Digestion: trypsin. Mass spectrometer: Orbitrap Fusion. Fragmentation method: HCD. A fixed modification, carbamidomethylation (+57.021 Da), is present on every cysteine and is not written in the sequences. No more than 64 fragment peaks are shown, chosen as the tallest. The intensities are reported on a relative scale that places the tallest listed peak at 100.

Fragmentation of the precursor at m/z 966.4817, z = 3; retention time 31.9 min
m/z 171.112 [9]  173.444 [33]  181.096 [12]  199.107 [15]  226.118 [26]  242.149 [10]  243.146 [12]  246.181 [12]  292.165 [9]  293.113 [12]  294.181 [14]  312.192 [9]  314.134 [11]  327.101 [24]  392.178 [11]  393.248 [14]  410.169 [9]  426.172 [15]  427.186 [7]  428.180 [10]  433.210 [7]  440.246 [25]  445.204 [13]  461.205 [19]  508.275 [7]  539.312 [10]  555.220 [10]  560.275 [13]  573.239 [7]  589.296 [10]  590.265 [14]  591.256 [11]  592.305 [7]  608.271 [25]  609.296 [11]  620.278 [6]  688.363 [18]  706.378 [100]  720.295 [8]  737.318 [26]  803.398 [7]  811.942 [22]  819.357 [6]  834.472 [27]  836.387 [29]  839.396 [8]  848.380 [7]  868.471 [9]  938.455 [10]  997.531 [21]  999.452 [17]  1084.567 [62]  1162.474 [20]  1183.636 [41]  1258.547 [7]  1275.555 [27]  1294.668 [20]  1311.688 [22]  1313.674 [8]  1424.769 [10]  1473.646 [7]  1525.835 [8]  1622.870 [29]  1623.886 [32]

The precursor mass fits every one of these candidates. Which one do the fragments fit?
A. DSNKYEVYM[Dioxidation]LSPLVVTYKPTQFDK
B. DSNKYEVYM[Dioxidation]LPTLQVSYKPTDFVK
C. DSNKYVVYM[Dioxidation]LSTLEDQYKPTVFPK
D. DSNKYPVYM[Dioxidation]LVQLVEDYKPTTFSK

DSNKYEVYM[Dioxidation]LPTLQVSYKPTDFVK, labeled B. Ion types: b and y; matched: 10 for A, 22 for B, 2 for C and 2 for D.

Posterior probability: 90%
Peak assignments: {"171.112": "PT-CO internal", "181.096": "PT-H2O internal", "199.107": "PT internal", "242.149": "LQ internal", "243.146": "NK internal", "246.181": "y2", "292.165": "KY internal", "293.113": "YE internal", "294.181": "LPT-H2O internal", "312.192": "LPT internal", "314.134": "PTD internal", "327.101": "YM[Dioxidation] internal", "392.178": "YEV internal", "393.248": "y3", "426.172": "VYM[Dioxidation] internal", "427.186": "b4-H2O", "428.180": "b4-NH3", "445.204": "b4", "461.205": "PTDF internal", "508.275": "y4", "560.275": "PTDFV internal", "590.265": "b5-H2O", "592.305": "y5-NH3", "608.271": "b5", "688.363": "y6-H2O", "706.378": "y6", "720.295": "b6-NH3", "737.318": "b6", "811.942": "y14(2+)", "819.357": "b7-NH3", "834.472": "y7", "836.387": "b7", "868.471": "y15(2+)", "997.531": "y8", "999.452": "b8", "1084.567": "y9", "1162.474": "b9", "1183.636": "y10", "1258.547": "b10-NH3", "1275.555": "b10", "1294.668": "y11-NH3", "1311.688": "y11", "1424.769": "y12", "1473.646": "b12", "1525.835": "y13", "1622.870": "y14", "1623.886": "y14 13C"}